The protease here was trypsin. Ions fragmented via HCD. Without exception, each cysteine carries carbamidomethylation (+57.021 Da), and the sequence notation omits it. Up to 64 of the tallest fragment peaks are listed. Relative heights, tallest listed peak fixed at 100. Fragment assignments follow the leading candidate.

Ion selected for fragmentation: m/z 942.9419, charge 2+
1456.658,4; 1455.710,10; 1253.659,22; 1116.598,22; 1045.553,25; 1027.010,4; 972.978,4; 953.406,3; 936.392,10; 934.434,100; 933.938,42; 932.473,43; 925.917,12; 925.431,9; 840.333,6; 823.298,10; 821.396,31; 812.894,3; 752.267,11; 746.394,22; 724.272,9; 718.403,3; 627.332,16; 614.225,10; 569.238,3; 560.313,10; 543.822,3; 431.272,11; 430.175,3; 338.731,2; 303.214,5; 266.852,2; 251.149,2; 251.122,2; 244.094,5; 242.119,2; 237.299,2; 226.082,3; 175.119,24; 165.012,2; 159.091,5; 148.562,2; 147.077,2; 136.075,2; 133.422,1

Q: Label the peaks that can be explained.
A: 159.091 is imm W | 175.119 is y1 | 226.082 is b2-H2O | 244.094 is b2 | 303.214 is y2 | 430.175 is b3 | 431.272 is y3 | 560.313 is y4 | 614.225 is b5-H2O | 627.332 is y9^2 | 746.394 is y5 | 752.267 is b6-NH3 | 812.894 is y12-NH3^2 | 821.396 is y12^2 | 823.298 is b7-NH3 | 840.333 is b7 | 932.473 is y6 | 933.938 is precursor-H2O^2 | 934.434 is precursor-NH3^2 | 936.392 is b8-NH3 | 953.406 is b8 | 1045.553 is y7 | 1116.598 is y8 | 1253.659 is y9 | 1455.710 is y11

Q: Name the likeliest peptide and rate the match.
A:
1. QDWSDHAIWWEQKR (99%)

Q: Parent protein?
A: Fermitin family homolog 3 (FERMT3, Q86UX7), residues 57 to 70.

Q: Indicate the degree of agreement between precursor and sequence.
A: That is an error of -0.6 ppm, since the calculated m/z is 942.9424.